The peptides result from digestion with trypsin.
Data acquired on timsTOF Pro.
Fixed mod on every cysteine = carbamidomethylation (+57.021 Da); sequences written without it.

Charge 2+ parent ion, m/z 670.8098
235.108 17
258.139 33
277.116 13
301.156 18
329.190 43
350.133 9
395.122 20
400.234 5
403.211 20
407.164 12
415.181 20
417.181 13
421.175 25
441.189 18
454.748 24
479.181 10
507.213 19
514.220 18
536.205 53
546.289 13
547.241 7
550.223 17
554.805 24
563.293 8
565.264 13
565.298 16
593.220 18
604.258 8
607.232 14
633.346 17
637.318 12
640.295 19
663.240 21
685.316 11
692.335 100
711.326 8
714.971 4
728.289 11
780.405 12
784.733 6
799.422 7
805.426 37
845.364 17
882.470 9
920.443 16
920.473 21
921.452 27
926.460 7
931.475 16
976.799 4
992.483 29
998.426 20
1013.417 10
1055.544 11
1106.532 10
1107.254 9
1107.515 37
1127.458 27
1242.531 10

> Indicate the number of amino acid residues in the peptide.
12 amino acid residues.

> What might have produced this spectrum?
YADADIEYAPGR, probability 99%

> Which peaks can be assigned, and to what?
ion	m/z
b2	235.108
y3	329.190
b3	350.133
y4	400.234
y7 2+	403.211
int. DADI	415.181
b4	421.175
b5	536.205
y5	563.293
y6	692.335
y7	805.426
y8	920.443
y10	1106.532